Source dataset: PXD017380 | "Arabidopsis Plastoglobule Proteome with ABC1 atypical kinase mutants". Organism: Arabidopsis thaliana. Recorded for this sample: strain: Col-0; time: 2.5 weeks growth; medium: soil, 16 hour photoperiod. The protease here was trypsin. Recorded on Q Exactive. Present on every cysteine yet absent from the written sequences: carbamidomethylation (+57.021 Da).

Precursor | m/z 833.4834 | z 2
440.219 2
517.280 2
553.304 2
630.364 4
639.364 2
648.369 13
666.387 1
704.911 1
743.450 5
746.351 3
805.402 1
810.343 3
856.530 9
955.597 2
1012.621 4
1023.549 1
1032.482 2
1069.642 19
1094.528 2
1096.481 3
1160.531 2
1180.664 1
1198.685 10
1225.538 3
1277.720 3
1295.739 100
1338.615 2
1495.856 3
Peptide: VASLPEGGVLLLENVR
Certainty: 99%
Bond coverage: 11 of 15
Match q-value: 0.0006
Neutral mass: 1664.952 Da
Cleavage: one end was not made by the enzyme
Order not fixed by the main ion series: V1-A2, E13-R16
Interpreted peaks: int PEGGV = 440.219 | y4 = 517.280 | int PEGGVL = 553.304 | y5 = 630.364 | y12-H2O 2+ = 639.364 | y12 2+ = 648.369 | y13 2+ = 704.911 | y6 = 743.450 | y7 = 856.530 | y8 = 955.597 | y9 = 1012.621 | y10 = 1069.642 | y11-H2O = 1180.664 | y11 = 1198.685 | y12-H2O = 1277.720 | y12 = 1295.739 | y14 = 1495.856